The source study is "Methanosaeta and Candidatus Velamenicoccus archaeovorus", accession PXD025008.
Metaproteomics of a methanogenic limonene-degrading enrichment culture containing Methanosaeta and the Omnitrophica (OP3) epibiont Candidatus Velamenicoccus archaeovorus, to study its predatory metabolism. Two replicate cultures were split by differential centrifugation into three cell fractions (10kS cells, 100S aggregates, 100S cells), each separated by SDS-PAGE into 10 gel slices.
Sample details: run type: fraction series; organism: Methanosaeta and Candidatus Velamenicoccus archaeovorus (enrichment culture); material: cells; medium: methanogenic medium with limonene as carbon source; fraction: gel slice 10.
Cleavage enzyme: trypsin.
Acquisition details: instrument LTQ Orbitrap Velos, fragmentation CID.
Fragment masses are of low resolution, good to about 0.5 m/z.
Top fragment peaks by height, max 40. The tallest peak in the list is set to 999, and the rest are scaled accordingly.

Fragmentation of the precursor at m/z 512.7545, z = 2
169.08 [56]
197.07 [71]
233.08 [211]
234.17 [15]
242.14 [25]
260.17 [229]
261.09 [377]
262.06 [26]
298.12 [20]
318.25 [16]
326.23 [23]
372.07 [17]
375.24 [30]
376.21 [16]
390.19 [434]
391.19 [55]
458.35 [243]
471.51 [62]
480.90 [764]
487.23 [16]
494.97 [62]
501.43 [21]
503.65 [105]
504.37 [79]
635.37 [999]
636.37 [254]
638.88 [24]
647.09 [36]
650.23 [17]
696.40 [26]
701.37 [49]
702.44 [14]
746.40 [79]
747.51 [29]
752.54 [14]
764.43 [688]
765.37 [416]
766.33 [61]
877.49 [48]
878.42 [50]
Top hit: M(ox)LEPYDLK
Confidence: confident
Elemental formula: C46H73N9O15S
Mass error: -0.2 ppm
Matched intensity: 63%
Precursor neutral mass: 1023.494 Da
Stretches of unproven order: none
Fragment matches:
169.08 [56] "unknown"
197.07 [71] "unknown"
233.08 [211] "a(2)"
234.17 [15] "unknown"
242.14 [25] "y(2)-H2O"
260.17 [229] "y(2)"
261.09 [377] "b(2)"
262.06 [26] "unknown"
298.12 [20] "unknown"
318.25 [16] "unknown"
326.23 [23] "unknown"
372.07 [17] "unknown"
375.24 [30] "y(3)"
376.21 [16] "unknown"
390.19 [434] "b(3)"
391.19 [55] "b(3) M+1"
458.35 [243] "unknown"
471.51 [62] "unknown"
480.90 [764] "unknown"
487.23 [16] "b(4)"
494.97 [62] "unknown"
501.43 [21] "unknown"
503.65 [105] "p-H2O^2"
504.37 [79] "unknown"
635.37 [999] "y(5)"
636.37 [254] "y(5) M+1"
638.88 [24] "unknown"
647.09 [36] "unknown"
650.23 [17] "b(5)"
696.40 [26] "unknown"
701.37 [49] "unknown"
702.44 [14] "unknown"
746.40 [79] "y(6)-H2O"
747.51 [29] "y(6)-H2O M+1"
752.54 [14] "unknown"
764.43 [688] "y(6)"
765.37 [416] "unknown"
766.33 [61] "unknown"
877.49 [48] "y(7)"
878.42 [50] "b(7)"